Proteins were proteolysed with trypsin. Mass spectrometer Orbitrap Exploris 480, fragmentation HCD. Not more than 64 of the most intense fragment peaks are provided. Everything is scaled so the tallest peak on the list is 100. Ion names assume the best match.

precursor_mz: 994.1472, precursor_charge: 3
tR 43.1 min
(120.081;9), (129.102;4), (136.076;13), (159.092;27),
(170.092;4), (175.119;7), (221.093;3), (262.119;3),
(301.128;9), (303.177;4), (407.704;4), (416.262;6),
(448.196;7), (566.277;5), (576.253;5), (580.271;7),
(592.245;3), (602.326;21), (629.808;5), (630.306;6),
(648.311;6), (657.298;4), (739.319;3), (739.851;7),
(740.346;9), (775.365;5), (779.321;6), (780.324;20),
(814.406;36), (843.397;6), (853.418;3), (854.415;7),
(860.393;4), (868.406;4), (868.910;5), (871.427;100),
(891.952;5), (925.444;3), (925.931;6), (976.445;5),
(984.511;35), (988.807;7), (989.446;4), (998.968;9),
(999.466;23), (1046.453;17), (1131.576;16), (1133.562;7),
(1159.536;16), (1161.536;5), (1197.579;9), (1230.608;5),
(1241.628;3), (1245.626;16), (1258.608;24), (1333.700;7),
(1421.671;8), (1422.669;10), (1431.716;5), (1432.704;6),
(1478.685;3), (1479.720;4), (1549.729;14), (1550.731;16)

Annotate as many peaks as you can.
175.12,y1 +R
303.18,y2 +Q
416.26,y3 +I
602.33,y5 +GE
814.41,y7 +PD
407.70,y7++
871.43,y8 +G
984.51,y9 +I
1131.58,y10 +F
1245.63,y11 +N
1431.72,y12 +W
648.31,b6
860.39,b8 +PD
1046.45,b10 +AD
1159.54,b11 +I
580.27,b11++
1258.61,b12 +V
629.81,b12++
1421.67,b13 +Y
1478.69,b14 +G
739.85,b14++
1549.73,b15 +A
775.37,b15++
868.41,b16++ +W
998.97,b18++ +NF
853.42,y8-H2O
630.31,b6-H2O
1230.61,a12
221.09,int. YG
262.12,int. NF
301.13,int. WN
448.20,int. WNF
120.08,imm F
136.08,imm Y
159.09,imm W
740.35,b14++ isotope
868.91,b16++ isotope
1422.67,b13 isotope
1550.73,b15 isotope

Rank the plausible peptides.
AFADSRPDADIVYGAWNFIGPDGEIQR
Confidence in the match: very strong, 99%
Other candidates: nothing close

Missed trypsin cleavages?
No missed sites.

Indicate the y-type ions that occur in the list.
y1, y2, y3, y5, y7, y8, y9, y10, y11 and y12.